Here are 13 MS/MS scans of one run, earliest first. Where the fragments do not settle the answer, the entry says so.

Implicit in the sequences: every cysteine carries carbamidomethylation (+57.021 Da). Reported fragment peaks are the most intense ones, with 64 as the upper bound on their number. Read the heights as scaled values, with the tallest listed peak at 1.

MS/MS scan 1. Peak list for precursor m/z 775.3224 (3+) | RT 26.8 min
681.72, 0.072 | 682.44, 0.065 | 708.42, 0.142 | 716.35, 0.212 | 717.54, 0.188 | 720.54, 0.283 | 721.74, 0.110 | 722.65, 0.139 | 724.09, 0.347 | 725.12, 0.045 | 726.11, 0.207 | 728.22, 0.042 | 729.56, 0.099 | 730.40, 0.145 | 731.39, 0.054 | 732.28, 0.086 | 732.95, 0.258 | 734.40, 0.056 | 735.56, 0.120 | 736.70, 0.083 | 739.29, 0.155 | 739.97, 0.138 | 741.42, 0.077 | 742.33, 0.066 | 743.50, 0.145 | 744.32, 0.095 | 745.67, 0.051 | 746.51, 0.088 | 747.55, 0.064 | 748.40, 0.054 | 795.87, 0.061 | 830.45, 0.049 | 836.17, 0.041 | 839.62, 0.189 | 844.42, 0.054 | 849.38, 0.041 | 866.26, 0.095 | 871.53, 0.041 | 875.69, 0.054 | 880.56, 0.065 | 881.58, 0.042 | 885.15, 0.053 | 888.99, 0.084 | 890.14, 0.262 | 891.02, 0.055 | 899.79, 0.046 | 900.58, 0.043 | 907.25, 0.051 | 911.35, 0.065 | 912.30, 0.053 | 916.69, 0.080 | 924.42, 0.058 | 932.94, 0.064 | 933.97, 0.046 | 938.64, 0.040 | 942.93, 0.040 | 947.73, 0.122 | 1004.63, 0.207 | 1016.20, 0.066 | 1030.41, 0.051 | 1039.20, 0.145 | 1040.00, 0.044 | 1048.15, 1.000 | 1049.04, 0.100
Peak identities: y6 at 743.50, y16++ at 890.14, y17++ +D at 947.73, y19++ +SN at 1048.15, b7-H2O at 716.35, y8 or y18++ at 1004.63
Match: TQSNDTSLDSGVDM[Oxidation]NEHQSSR
Probability: 0.99
PTMs: oxidation on M14; Mass error: -7.1 ppm; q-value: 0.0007; From protein: Protein FAM171B (Fam171b, Q14CH0); Taxon: Mus musculus; Neutral mass: 2322.945 Da; Order taken from the database: T1-Q2, S3-N4, T6-N15, E16-R21

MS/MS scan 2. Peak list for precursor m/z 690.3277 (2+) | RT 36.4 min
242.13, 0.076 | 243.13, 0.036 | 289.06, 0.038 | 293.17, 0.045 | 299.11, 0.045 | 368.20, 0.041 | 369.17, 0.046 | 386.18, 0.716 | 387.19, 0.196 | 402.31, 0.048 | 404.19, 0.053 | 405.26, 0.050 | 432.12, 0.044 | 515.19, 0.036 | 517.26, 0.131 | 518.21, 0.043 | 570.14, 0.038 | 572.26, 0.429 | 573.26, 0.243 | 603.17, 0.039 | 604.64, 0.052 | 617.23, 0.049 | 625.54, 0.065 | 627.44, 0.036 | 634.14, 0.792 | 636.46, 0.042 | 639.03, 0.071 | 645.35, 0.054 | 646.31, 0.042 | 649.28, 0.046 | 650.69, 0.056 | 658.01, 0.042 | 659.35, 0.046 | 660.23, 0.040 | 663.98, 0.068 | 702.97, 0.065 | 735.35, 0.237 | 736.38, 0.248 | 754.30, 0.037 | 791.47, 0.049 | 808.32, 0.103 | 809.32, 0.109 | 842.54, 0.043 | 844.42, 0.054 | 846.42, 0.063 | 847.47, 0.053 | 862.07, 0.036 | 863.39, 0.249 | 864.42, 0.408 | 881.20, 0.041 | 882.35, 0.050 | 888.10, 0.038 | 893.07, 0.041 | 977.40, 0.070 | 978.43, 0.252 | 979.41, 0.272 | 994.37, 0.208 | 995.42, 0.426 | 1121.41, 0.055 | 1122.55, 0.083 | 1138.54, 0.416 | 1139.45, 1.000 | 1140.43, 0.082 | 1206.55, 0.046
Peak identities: y2 +NR at 289.06, y3 +P at 386.18, y4 +W at 572.26, y5 +Y at 735.35, y6 +Q at 863.39, y7 +D at 978.43, y8 +C at 1138.54, y9++ +K at 634.14, b2 +IK at 242.13, b3 +C at 402.31, b4 +D at 517.26, b5 +Q at 645.35, b6 +Y at 808.32, b7 +W at 994.37, y3-NH3 at 369.17, y6-NH3 at 846.42, y8-NH3 at 1121.41, b7-NH3 at 977.40, y3 isotope at 387.19, b4 isotope at 518.21
Match: IKCDQYWPNR
Probability: 0.99
PTMs: only the fixed ones; Mass error: -3.2 ppm; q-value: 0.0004; From protein: Receptor-type tyrosine-protein phosphatase S (Ptprs, B0V2N1); Taxon: Mus musculus; Neutral mass: 1378.641 Da; Order taken from the database: N9-R10

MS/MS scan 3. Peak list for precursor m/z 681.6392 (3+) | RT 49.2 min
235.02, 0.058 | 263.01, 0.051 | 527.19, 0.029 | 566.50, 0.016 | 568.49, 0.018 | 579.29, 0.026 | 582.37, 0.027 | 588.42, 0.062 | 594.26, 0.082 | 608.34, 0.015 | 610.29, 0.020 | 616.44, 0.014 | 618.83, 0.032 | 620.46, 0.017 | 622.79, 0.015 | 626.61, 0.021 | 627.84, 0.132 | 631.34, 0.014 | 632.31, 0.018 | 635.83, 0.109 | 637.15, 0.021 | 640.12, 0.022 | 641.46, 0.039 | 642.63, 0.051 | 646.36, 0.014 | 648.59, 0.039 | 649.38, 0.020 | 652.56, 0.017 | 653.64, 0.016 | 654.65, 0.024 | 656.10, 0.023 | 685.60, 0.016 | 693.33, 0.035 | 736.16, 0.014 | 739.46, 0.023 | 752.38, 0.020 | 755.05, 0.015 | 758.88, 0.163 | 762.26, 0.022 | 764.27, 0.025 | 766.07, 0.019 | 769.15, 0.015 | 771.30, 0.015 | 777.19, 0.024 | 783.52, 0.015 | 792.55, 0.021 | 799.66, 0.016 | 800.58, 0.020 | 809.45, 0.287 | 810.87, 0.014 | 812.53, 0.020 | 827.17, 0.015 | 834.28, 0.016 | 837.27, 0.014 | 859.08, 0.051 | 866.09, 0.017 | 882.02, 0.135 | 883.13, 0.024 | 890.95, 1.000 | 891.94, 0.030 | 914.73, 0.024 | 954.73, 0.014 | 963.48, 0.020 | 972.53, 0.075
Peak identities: y4 at 594.26, y10++ at 635.83, y11++ +D at 693.33, y12++ +M at 758.88, y13++ +T at 809.45, y14++ +Y at 890.95, y15++ +Y at 972.53, b2 +VY at 263.01, b4 +YT at 527.19, b10++ at 618.83, y14-H2O++ at 882.02, a2 at 235.02
Match: VYYTMDPTQHVNNWM[Oxidation]K
Probability: 0.70
Not ruled out: VYYTM[Oxidation]DPTQHVNNWMK [0.25]
The fragments leave the site open.
Neutral mass: 2041.896 Da

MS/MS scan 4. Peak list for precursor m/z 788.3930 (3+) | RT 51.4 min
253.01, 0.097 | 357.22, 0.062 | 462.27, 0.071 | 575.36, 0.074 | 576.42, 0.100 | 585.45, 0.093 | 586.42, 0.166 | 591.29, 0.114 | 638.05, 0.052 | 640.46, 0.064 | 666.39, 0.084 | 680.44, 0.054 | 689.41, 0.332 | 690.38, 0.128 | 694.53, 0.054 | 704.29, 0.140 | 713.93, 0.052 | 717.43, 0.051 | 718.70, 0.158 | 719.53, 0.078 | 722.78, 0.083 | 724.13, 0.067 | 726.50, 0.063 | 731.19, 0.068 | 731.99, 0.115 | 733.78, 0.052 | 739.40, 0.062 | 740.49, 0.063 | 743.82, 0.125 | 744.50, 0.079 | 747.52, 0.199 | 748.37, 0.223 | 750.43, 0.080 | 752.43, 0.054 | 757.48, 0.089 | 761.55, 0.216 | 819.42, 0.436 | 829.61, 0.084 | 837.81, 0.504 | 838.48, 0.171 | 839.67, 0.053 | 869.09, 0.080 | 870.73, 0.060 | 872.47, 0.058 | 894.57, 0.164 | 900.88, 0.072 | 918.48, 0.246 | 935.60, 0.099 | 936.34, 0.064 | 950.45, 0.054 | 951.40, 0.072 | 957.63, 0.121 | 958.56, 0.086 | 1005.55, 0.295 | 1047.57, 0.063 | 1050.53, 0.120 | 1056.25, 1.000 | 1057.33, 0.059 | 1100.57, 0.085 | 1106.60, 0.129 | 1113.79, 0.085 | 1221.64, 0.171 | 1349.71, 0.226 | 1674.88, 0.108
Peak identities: y5 at 575.36, y8 +NMD at 935.60, y9 +D at 1050.53, y15 at 1674.88, y16++ +I at 894.57, y19++ +PLL at 1056.25, y20++ +D at 1113.79, b2 +HD at 253.01, b5 +PLL at 576.42, b6 +I at 689.41, b9 +PGN at 957.63, y3-NH3 at 357.22, y8-NH3 at 918.48, b15++ or y15++ at 837.81, b9 isotope at 958.56
Match: HDPLLIPGNDQIDNMDSNVKK
Probability: 0.99
PTMs: none; Mass error: -0.7 ppm; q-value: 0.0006; Neutral mass: 2362.157 Da; Order taken from the database: P3-L5, P7-N9, D10-I12, N14-D16, S17-K21

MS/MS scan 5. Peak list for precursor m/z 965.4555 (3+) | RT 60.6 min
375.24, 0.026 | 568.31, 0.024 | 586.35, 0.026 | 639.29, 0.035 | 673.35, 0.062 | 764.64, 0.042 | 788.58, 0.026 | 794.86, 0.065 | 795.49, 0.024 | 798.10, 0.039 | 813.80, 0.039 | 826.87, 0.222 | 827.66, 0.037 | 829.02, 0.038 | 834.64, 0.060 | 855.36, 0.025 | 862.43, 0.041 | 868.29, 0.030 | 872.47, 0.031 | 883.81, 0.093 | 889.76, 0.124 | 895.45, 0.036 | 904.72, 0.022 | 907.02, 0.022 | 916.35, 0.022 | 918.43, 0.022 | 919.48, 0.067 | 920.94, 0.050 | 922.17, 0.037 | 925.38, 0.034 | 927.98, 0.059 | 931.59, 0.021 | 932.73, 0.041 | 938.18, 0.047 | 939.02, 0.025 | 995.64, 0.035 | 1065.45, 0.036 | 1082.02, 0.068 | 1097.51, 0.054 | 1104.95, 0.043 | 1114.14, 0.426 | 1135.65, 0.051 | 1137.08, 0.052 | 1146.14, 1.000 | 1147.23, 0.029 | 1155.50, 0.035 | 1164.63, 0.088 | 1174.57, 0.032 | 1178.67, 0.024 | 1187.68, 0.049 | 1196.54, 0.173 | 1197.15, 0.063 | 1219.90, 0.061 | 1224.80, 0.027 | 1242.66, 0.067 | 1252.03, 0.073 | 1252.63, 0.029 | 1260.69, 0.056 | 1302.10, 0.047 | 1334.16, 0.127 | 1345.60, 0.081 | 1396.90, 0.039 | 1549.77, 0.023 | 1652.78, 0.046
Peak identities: y6 at 788.58, y7 +M at 919.48, y9 +TD at 1135.65, y9++ at 568.31, y11 +PI at 1345.60, y14 +PPI at 1652.78, y14++ at 826.87, y15++ +H at 895.45, y17++ +LS at 995.64, y19++ +GM[Oxidation] at 1097.51, y20++ +P at 1146.14, y21++ +T at 1196.54, y22++ +Q at 1260.69, y23++ +F at 1334.16, y23+++ at 889.76, b3 +INF at 375.24, b11 at 1242.66, b14 +PPI at 1549.77, y23-H2O+++ at 883.81, b5-H2O at 586.35
Match: INFQTPGM[Oxidation]LSHPPIPITDMAEHM[Oxidation]ER
Probability: 0.70
Not ruled out: INFQTPGM[Oxidation]LSHPPIPITDM[Oxidation]AEHMER [0.30]
The fragments leave the site open.
Neutral mass: 2893.345 Da

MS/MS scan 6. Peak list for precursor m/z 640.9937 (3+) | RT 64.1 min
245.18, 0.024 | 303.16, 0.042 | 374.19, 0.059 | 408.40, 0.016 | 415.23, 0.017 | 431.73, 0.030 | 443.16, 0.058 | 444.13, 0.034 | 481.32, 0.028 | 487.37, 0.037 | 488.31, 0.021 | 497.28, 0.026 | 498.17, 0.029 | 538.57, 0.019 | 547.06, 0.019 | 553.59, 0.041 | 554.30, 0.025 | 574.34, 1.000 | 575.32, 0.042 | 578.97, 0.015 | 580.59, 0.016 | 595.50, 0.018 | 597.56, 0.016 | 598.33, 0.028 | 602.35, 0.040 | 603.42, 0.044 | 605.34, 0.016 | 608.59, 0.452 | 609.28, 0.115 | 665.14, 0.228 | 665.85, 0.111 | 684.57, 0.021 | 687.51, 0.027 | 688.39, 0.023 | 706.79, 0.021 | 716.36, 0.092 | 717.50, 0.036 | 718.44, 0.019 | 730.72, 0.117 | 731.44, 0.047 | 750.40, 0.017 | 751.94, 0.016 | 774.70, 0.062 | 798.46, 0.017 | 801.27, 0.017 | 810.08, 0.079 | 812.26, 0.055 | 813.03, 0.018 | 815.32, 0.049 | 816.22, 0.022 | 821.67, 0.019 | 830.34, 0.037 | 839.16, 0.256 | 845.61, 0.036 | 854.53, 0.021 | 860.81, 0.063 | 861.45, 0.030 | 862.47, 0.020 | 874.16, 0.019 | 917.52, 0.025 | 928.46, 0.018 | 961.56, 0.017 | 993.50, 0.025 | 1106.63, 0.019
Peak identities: y3 +AGR at 303.16, y4 +A at 374.19, y5 +L at 487.37, y6 +D at 602.35, y7 +N at 716.36, y16++ at 839.16, b2 +MI at 245.18, b9 at 993.50, b9++ at 497.28, b11++ +LV at 603.42, b15++ at 810.08, b16++ +A at 845.61, y7 isotope at 717.50
Match: MIPSTSQTFLVNDLAAGR
Probability: 0.90
PTMs: none; Mass error: -9.5 ppm; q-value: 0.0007; Neutral mass: 1919.959 Da; Order taken from the database: M1-I2, P3-F9, L10-V11, G17-R18

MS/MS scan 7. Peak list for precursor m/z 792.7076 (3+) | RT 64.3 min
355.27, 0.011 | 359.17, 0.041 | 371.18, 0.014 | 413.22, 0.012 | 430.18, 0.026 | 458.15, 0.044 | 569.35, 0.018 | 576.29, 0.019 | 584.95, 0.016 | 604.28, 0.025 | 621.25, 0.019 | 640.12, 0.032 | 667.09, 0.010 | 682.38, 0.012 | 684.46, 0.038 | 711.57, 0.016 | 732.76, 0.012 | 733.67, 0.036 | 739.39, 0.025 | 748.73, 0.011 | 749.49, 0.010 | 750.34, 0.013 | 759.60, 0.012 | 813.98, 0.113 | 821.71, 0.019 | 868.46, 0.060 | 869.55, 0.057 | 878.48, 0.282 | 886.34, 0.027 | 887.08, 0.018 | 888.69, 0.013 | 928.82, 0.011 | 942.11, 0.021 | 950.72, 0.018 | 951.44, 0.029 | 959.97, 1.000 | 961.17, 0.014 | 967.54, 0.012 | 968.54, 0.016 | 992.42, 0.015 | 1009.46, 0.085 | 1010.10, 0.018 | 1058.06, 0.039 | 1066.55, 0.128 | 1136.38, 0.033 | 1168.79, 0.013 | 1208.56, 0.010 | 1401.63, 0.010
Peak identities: y8 at 868.46, y13++ at 684.46, y15++ +CV at 813.98, y16++ +E at 878.48, y17++ +Y at 959.97, y19++ +NV at 1066.55, b3 +DEN at 359.17, b4 +V at 458.15, b5-NH3 at 604.28, a4 at 430.18, b8 or y18++ at 1009.46
Match: DENVYECVAQNSVGEITIHAK
Probability: 0.99
PTMs: only the fixed ones; Mass error: -2.3 ppm; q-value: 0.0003; From protein: Receptor-type tyrosine-protein phosphatase S (Ptprs, B0V2N1); Taxon: Mus musculus; Neutral mass: 2375.101 Da; Order taken from the database: D1-E2, C7-V8, A9-V13, G14-K21

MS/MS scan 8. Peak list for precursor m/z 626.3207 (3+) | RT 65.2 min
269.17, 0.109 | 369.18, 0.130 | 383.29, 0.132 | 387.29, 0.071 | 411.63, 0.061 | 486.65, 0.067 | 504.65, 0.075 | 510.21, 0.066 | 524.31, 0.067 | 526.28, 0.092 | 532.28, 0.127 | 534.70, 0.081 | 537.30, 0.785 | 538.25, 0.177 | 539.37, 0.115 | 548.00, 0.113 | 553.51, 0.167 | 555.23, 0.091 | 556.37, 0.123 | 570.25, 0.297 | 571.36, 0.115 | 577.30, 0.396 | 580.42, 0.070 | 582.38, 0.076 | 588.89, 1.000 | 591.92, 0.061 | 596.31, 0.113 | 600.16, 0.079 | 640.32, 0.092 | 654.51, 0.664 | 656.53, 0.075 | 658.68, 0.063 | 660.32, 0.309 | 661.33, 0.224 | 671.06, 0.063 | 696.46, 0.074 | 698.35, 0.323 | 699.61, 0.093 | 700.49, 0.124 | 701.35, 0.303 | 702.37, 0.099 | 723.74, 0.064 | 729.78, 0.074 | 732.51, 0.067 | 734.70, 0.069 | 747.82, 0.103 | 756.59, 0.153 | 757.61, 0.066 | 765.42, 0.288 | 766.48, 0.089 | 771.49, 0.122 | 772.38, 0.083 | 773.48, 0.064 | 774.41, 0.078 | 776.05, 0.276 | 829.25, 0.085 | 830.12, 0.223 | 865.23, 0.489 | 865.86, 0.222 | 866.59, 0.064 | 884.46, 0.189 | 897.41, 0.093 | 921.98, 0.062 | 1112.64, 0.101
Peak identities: y3 +PPR at 369.18, y5 +PA at 537.30, y5++ at 269.17, y7 +PM at 765.42, y7++ at 383.29, y8++ +G at 411.63, y12++ at 588.89, y13++ +M at 654.51, y14++ +W at 747.82, y15++ +G at 776.05, b6 at 570.25, b7 +M at 701.35, b9 +PV at 897.41, b12 +ASG at 1112.64, b12-H2O++ at 548.00, b13-H2O++ at 596.31, y5 isotope at 538.25, b6 isotope at 571.36, b7 isotope at 702.37, y7 isotope at 766.48
Match: AAAIGWMPVASGPMPAPPR
Probability: 0.99
PTMs: none; Mass error: -4.5 ppm; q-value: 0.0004; Neutral mass: 1875.940 Da; Order taken from the database: A1-I4, P8-V9, A10-S11, P13-M14, P15-A16, P17-R19

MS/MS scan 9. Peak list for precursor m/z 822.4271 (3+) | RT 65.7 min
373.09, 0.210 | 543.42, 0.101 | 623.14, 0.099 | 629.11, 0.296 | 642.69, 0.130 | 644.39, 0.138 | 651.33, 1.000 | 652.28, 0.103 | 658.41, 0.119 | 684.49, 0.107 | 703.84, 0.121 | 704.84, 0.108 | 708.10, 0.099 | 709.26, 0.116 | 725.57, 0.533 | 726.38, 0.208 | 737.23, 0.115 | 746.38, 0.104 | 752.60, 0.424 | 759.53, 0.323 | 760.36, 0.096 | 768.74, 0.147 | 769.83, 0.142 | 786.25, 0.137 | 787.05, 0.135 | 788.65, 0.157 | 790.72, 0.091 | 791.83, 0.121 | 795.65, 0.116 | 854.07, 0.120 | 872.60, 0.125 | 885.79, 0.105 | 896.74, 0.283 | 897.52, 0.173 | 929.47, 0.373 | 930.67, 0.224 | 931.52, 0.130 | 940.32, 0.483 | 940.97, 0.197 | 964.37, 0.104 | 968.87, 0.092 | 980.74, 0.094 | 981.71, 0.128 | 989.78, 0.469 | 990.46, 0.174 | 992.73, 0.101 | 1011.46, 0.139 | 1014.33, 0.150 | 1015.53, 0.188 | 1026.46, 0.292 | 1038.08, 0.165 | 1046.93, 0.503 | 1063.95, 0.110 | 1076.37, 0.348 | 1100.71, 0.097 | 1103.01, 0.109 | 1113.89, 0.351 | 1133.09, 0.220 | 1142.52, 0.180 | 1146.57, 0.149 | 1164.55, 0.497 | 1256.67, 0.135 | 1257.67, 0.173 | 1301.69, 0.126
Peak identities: y3 +PEK at 373.09, y5 +VA at 543.42, y6 +D at 658.41, y7 +T at 759.53, y8 +I at 872.60, y9 +G at 929.47, y12 +PQF at 1301.69, y12++ at 651.33, y13++ +L at 708.10, y17++ at 940.32, y18++ +G at 968.87, y19++ +D at 1026.46, y21++ +NV at 1133.09, b9 at 964.37, b11 +SL at 1164.55, b14++ +PQF at 768.74, b16++ +GI at 854.07, b19++ +TDV at 1011.46, b20++ +A at 1046.93, y10 or y20++ at 1076.37, y7 isotope at 760.36
Match: SLNVDGLHQSLPQFGITDVAPEK
Probability: 0.99
PTMs: none; Mass error: -0.1 ppm; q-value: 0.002; From protein: Receptor-type tyrosine-protein phosphatase R (Ptprr, Q62132); Taxon: Mus musculus; Neutral mass: 2464.259 Da; Order taken from the database: S1-L2, N3-V4, L7-Q9, P12-F14, P21-K23

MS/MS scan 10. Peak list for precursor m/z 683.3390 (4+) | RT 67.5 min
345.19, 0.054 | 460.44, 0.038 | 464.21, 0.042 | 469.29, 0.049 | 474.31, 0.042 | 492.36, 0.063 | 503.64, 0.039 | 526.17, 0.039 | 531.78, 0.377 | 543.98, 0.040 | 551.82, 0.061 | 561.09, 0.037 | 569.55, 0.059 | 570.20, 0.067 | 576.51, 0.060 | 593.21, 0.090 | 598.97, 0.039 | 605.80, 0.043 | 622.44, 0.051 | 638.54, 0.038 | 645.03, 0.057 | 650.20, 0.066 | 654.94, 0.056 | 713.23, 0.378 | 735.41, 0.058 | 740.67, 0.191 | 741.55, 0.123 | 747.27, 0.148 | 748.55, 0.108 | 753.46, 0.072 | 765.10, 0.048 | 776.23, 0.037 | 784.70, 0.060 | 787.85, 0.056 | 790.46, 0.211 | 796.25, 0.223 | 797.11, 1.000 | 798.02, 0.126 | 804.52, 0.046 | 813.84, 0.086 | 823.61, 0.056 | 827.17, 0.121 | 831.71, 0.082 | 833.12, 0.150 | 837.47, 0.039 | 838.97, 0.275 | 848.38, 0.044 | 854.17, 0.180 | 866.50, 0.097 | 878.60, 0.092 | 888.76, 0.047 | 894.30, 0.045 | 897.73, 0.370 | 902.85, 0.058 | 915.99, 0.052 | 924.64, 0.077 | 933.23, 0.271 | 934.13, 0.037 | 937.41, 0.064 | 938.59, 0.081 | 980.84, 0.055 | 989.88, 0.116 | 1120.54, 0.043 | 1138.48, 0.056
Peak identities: y7 at 837.47, y8 +T at 938.59, y13++ at 713.23, y14++ +A at 748.55, y15++ +P at 797.11, y15+++ at 531.78, y16++ +N at 854.17, y17++ +S at 897.73, y18++ +A at 933.23, y19++ +I at 989.88, y22+++ +FTC at 796.25, y24+++ +GA at 838.97, b4 at 345.19, b6 +FT at 593.21, b7 +C at 753.46, b8 +I at 866.50, b9 +A at 937.41, b11 +SN at 1138.48, b17++ at 833.12, b5-H2O at 474.31, b7-H2O at 735.41, b8-H2O at 848.38, b15++ or y21+++ at 747.27
Match: DTGAFTCIASNPAGEATQTVDLHIIK
Probability: 0.99
PTMs: only the fixed ones; Mass error: -2.3 ppm; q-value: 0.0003; From protein: Leucine-rich repeat and fibronectin type-III domain-containing protein 5 (Lrfn5, Q8BXA0); Taxon: Mus musculus; Neutral mass: 2729.327 Da; Order taken from the database: D1-T2, G3-A4, F5-T6, G14-T17, V20-K26

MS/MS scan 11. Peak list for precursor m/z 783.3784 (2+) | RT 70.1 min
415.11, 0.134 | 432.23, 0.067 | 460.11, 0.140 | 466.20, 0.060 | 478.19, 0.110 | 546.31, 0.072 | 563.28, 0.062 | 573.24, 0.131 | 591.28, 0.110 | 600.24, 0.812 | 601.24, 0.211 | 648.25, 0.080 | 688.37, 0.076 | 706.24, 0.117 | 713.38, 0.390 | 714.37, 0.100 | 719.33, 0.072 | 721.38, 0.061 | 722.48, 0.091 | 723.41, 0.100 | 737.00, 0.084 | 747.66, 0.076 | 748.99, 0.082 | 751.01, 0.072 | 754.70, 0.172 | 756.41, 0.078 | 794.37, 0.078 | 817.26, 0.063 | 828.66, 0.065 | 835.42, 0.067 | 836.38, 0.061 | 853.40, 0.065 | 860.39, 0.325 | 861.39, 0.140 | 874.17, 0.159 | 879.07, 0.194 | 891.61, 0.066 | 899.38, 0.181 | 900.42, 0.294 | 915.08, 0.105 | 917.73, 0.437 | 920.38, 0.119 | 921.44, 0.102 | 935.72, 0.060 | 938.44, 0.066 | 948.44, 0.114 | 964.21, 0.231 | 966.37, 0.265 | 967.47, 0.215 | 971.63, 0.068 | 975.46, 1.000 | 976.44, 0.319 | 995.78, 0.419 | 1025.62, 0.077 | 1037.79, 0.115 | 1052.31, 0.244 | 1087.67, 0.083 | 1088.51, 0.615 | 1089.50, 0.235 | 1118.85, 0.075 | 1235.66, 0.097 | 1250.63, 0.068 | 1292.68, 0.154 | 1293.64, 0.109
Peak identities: no ion series assigned
Match: not identified
Neutral mass: 1564.742 Da

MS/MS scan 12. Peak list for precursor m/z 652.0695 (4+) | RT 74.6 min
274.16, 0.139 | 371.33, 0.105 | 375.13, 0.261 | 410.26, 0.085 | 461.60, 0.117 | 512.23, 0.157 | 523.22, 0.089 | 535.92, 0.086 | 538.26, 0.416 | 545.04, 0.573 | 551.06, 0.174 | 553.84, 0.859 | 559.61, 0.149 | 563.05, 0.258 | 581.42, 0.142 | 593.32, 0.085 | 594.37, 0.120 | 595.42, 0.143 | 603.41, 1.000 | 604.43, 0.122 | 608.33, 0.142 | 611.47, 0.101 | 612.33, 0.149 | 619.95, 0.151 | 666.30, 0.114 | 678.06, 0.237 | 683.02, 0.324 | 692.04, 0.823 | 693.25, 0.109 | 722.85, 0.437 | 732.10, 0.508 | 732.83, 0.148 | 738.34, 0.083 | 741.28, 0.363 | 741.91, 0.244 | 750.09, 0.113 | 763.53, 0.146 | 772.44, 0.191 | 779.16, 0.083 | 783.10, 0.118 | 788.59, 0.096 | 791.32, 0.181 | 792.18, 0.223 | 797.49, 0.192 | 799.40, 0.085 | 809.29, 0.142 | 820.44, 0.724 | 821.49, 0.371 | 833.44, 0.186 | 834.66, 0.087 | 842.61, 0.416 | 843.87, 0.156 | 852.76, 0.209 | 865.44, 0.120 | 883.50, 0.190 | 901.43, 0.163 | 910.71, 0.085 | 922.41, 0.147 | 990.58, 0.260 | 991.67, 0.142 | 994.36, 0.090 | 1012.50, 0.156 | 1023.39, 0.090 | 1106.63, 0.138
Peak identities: no ion series assigned
Match: unidentified
Neutral mass: 2604.249 Da

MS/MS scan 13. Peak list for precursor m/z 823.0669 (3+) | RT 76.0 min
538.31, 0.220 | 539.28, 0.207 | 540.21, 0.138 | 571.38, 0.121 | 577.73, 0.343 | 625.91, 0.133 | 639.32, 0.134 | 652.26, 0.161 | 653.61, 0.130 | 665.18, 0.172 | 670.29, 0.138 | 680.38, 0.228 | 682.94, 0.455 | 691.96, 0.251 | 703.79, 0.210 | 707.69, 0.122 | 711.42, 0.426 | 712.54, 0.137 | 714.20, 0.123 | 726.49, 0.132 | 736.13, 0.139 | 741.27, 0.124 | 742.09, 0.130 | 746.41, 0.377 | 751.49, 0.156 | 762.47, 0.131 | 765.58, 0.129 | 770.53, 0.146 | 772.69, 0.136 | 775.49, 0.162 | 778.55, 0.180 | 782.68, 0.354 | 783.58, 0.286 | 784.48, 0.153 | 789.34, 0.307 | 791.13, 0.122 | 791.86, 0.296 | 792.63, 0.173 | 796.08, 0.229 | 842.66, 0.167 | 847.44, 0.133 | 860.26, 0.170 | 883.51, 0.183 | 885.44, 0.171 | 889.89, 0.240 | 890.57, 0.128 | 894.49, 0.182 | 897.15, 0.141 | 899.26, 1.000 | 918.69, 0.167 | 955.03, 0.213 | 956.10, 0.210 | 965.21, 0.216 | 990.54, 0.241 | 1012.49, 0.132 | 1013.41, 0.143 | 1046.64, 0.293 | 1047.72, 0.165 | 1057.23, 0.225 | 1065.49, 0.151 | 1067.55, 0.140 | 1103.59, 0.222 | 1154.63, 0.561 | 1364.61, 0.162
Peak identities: no ion series assigned
Match: not identified
Neutral mass: 2466.179 Da

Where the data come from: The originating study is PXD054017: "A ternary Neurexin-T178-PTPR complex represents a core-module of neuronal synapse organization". Organisms in this study: Mus musculus and Rattus norvegicus. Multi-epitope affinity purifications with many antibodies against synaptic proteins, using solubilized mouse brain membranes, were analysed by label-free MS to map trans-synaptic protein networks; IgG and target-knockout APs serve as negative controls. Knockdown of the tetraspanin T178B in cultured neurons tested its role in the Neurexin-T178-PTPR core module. Experimental condition: material: brain membrane fraction; treatment: affinity purification with anti-PTPRS; method: Orbitrap Elite, CID top10. Digestion was done with trypsin. Tandem mass spectra were obtained by CID. Fragment masses are of low resolution, good to about 0.5 m/z.